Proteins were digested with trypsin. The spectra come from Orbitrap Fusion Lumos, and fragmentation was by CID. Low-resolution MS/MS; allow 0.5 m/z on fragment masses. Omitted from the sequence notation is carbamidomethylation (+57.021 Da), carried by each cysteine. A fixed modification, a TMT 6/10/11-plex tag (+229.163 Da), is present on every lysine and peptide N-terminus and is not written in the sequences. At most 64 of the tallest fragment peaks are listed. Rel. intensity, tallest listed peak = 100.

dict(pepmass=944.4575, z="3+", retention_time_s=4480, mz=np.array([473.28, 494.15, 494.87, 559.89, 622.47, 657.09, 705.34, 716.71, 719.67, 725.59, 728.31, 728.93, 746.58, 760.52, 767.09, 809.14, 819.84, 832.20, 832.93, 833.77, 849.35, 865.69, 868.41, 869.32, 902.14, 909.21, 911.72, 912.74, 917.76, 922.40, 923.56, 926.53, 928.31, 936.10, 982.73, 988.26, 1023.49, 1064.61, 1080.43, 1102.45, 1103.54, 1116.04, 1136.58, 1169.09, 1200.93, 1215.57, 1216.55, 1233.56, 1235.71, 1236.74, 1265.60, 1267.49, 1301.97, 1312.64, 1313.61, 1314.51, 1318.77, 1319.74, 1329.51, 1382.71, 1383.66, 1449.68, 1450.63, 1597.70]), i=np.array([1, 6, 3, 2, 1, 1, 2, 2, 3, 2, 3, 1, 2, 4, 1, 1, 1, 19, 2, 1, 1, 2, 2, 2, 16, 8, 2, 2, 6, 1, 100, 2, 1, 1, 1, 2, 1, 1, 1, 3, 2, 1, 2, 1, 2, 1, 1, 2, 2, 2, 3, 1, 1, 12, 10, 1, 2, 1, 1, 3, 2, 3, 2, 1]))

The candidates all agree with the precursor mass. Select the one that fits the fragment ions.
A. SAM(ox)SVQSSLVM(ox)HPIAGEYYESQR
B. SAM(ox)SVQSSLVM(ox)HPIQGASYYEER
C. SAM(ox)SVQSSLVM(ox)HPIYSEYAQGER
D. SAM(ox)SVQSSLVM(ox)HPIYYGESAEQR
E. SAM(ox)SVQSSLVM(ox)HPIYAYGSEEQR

Candidate E, SAM(ox)SVQSSLVM(ox)HPIYAYGSEEQR.

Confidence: high
Fragment annotation: 760.52 is b12^2 | 865.69 is b14^2 | 1102.45 is y9 | 1103.54 is y9 isotope | 1312.64 is y11 | 1313.61 is y11 isotope | 1382.71 is b11 | 1383.66 is b11 isotope | 1449.68 is y12 | 1450.63 is y12 isotope